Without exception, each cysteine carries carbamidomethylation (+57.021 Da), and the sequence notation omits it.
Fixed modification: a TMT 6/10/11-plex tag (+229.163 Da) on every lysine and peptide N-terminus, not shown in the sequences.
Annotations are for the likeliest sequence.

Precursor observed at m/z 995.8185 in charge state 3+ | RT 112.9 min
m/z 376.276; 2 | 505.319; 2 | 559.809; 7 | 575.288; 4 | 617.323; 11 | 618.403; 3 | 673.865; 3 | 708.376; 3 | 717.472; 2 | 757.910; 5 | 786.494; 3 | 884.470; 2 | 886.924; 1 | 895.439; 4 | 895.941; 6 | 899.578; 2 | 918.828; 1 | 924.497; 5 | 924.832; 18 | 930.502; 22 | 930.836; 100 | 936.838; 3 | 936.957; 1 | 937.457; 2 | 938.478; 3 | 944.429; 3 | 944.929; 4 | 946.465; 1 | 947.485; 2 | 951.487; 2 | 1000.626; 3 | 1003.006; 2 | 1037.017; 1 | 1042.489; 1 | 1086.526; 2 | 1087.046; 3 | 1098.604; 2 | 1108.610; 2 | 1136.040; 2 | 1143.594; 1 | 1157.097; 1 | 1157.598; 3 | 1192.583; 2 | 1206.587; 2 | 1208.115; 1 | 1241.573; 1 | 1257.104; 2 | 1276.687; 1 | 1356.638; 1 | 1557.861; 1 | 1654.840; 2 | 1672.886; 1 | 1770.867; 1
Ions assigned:
376.276 y1+
505.319 y2+
559.809 b6++
575.288 b3+
617.323 b7++
618.403 y3+
673.865 b8++
708.376 b9-H3PO4++
717.472 y4+
757.910 b10-H3PO4++
786.494 y5-H3PO4+
884.470 y5+
895.439 b12-H3PO4++
895.941 b12-H3PO4++ M+1
899.578 y6-H3PO4+
944.429 b12++
944.929 b12++ M+1
1000.626 y7-H3PO4+
1042.489 b14-H2O++
1098.604 y7+
1157.097 y16-H3PO4++
1157.598 y16-H3PO4++ M+1
1356.638 y9-NH3+
1654.840 y12-H3PO4+
Proposed peptides:
1) ETDKADDIS(ph)VCDTIS(ph)VIEK [almost certain, 98%]
Modifications: phosphorylation on S9 and phosphorylation on S15
Chemical formula: C112[13C]12H210N25[15N]3O49P2S
Monoisotopic mass: 2984.4311 Da
Error: +0.9 ppm
Matched intensity: 30%
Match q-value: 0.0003
Protein: Polyadenylate-binding protein-interacting protein 1, putative (PF3D7_1107300, Q8IIS9)
Protein positions: 2019-2037
Protein's organism: Plasmodium falciparum
Precursor neutral mass: 2984.434 Da

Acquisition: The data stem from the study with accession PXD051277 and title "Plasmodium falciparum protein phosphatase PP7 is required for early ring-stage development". Organism of origin: Plasmodium falciparum 3D7. Conditions of this sample: strain: 3D7 DiCre PP7-HA:loxP; material: schizonts (saponin-lysed parasite pellet); medium: RPMI 1640 with Albumax II in human erythrocytes; extract: SMOAC phosphopeptide enrichment, basic reversed-phase fractionation; tmt channels: vehicle (DMSO) vs rapamycin-induced PP7 disruption, 5 each; fraction: fraction 4. Enzymatic digestion was performed using trypsin. Tandem mass spectra were obtained on Orbitrap Eclipse by means of CID fragmentation.